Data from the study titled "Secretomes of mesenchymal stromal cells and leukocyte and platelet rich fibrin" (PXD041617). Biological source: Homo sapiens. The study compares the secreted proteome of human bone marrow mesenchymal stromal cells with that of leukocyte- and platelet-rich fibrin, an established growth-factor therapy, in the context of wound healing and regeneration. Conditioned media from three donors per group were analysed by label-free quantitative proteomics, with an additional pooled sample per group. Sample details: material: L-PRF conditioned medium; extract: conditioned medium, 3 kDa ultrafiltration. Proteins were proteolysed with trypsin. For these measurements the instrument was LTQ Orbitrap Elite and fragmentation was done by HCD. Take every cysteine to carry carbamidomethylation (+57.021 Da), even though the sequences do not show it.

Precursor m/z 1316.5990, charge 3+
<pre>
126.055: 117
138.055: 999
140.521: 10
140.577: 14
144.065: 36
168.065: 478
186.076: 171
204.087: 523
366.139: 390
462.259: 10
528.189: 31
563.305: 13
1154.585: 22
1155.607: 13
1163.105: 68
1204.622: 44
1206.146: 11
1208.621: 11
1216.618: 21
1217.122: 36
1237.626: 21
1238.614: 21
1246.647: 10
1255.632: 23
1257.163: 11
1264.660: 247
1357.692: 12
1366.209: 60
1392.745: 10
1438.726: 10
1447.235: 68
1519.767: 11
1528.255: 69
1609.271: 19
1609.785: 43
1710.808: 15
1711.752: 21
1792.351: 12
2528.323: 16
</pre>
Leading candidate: no confident match